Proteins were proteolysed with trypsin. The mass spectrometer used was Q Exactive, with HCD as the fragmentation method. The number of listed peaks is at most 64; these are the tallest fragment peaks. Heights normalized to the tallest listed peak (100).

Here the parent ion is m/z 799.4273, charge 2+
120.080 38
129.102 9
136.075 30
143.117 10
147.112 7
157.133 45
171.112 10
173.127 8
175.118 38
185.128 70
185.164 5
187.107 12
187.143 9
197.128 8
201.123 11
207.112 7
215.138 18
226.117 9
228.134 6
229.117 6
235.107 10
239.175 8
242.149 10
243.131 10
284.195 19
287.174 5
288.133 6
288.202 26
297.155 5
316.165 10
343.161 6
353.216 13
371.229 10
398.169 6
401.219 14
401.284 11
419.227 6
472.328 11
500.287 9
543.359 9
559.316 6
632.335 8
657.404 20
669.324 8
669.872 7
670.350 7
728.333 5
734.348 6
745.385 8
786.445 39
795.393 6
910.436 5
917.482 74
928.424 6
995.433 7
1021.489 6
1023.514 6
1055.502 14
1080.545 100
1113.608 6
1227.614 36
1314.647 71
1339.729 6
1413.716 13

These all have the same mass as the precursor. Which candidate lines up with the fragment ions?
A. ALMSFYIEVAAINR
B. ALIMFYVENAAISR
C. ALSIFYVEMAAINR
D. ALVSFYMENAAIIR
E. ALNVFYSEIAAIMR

D, i.e. ALVSFYMENAAIIR. Matching the b and y ions to the spectrum gives 4 for A, 3 for B, 3 for C, 15 for D and 4 for E.

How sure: 90%
Fragment annotation: {"120.080": "imm. F", "136.075": "imm. Y", "157.133": "a2+", "175.118": "y1+", "185.128": "b2+", "187.107": "VS internal", "207.112": "SF-CO internal", "235.107": "SF internal", "284.195": "b3+", "288.202": "y2+", "353.216": "b4-H2O+", "371.229": "b4+", "398.169": "SFY internal", "401.284": "y3+", "472.328": "y4+", "500.287": "b5-H2O+", "543.359": "y5+", "657.404": "y6+", "786.445": "y7+", "917.482": "y8+", "1080.545": "y9+", "1227.614": "y10+", "1314.647": "y11+", "1413.716": "y12+"}